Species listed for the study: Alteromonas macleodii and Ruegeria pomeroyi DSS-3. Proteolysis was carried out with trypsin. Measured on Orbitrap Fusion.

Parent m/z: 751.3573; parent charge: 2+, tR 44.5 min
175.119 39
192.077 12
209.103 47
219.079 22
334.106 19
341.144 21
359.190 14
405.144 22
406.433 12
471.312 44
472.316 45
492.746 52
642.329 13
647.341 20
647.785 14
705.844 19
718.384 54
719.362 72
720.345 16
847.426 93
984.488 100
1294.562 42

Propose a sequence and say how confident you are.
M[Oxidation]ADAIHEAGVQTSR (99%)

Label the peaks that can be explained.
y9	984.488
y8	847.426
precursor-CH4SO++	719.362
y7	718.384
y9++	492.746
y1	175.119
b4	405.144
b2	219.079
b4-CH4SO	341.144
y6	647.341
b3	334.106

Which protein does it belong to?
DNA-directed RNA polymerase subunit beta' (rpoC, Q5LMQ6, Ruegeria pomeroyi), residues 865 to 878.

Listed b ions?
b2, b3 and b4.

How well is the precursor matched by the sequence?
From the calculated m/z, 751.3568, an error of +0.6 ppm follows.